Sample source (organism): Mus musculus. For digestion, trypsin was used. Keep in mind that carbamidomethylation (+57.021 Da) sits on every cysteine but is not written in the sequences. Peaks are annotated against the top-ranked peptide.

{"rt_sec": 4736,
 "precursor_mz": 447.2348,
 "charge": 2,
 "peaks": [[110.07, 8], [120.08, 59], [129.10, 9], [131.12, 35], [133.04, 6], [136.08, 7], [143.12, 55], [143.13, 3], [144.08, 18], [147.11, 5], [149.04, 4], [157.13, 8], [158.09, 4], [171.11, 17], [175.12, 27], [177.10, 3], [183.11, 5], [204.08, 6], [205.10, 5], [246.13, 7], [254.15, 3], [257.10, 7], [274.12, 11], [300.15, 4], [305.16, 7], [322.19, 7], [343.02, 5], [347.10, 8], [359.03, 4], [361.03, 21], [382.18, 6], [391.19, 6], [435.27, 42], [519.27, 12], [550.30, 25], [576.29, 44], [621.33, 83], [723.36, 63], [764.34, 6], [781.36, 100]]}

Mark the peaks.
  175.12 y1
  519.27 y4
  576.29 y5
  723.36 y6
  171.11 b2
  158.09 y1-NH3
  143.12 a2
  120.08 imm. F

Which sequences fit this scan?
AVFGGWTR
Reliability: strong
Competing matches: n/a
Likely also present: ICADLFR, charge 2, m/z 447.73; its peaks: b2 274.12, y2 322.19, y3 435.27, y4 550.30, y5 621.33, y6 781.36